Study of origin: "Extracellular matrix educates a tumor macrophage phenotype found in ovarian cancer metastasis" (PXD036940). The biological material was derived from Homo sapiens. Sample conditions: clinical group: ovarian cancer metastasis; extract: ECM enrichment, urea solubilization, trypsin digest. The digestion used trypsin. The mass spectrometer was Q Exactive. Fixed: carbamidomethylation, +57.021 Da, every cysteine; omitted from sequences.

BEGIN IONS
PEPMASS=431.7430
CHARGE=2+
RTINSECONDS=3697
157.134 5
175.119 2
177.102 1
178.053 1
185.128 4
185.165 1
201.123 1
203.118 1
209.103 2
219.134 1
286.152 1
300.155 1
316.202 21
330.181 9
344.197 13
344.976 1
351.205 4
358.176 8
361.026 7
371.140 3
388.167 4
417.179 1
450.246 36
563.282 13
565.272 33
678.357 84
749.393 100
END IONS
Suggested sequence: IALDFQR (99%)
Molecular formula: C39H63N11O11
Mass error: +0.7 ppm
Share of listed intensity explained: 74%
Backbone bonds with an ion: 5 of 6
Protein's organism: Homo sapiens
Observed mass: 861.471 Da
Stretches of unproven order: F5-Q6
Annotated peaks: 175.119 = y1; 450.246 = y3; 565.272 = y4; 678.357 = y5; 749.393 = y6; 185.128 = b2; 286.152 = y2-NH3; 157.134 = a2; 300.155 = int. ALD